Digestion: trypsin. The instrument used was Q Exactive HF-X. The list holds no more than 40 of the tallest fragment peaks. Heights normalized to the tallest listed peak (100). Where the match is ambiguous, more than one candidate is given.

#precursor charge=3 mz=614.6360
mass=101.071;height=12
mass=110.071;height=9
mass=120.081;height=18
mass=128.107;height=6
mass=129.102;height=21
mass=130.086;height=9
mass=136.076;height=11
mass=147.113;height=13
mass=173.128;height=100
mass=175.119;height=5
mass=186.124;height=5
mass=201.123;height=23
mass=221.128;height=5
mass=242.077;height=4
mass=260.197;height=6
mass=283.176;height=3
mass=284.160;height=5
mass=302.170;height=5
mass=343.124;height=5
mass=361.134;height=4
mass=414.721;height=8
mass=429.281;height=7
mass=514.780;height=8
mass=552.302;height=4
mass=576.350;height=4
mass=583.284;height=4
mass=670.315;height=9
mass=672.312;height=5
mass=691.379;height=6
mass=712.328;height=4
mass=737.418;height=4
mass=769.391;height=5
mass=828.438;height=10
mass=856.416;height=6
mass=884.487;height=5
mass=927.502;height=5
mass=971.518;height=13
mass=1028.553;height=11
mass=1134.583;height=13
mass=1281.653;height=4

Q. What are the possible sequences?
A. TVGSDTFYSFK(cam)YEIK
Confidence: 90%
Other candidates: none close

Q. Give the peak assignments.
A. [(120.081, "immonium F"), (129.102, "y1-H2O"), (130.086, "y1-NH3"), (136.076, "immonium Y"), (147.113, "y1"), (173.128, "a2"), (201.123, "b2"), (260.197, "y2"), (361.134, "int. GSDT"), (552.302, "y4"), (583.284, "int. YSFK(cam)"), (737.418, "y5"), (884.487, "y6"), (971.518, "y7"), (1134.583, "y8"), (1281.653, "y9")]

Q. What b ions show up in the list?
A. b2.

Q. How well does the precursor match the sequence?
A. -1.2 ppm, based on a calculated m/z of 614.6367.